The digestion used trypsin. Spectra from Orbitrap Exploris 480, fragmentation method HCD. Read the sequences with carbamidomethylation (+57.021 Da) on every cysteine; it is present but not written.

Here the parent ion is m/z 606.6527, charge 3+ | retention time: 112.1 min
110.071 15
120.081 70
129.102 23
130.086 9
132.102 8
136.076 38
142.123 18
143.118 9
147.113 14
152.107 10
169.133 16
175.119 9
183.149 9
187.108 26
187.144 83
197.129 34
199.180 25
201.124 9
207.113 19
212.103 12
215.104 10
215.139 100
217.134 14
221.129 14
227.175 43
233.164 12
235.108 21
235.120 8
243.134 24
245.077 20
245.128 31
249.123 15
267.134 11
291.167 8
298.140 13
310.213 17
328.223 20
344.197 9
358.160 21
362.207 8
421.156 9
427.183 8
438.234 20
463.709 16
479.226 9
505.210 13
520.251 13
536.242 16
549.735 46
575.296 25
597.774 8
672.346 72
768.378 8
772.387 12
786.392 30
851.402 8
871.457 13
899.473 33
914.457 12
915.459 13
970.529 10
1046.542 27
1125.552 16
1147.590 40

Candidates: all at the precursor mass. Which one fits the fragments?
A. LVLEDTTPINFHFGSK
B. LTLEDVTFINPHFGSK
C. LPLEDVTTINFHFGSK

B

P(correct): 99%
Marked peaks: 110.07 [immonium H], 120.08 [immonium F], 129.10 [y1-H2O+], 130.09 [y1-NH3+], 147.11 [y1+], 187.11 [int(DV-CO)], 187.14 [a2+], 197.13 [b2-H2O+], 201.12 [int(VT)], 212.10 [int(NP)], 215.10 [int(DV)], 215.14 [b2+], 221.13 [int(TF-CO)], 235.12 [int(PH)], 243.13 [int(LE)], 245.08 [int(ED)], 249.12 [int(TF)], 291.17 [y3+], 310.21 [b3-H2O+], 328.22 [b3+], 344.20 [int(TFI-H2O)], 358.16 [int(LED)], 362.21 [int(TFI)], 438.23 [y4+], 575.30 [y5+], 672.35 [y6+], 768.38 [y7-H2O+], 786.39 [y7+], 899.47 [y8+], 1046.54 [y9+], 1147.59 [y10+]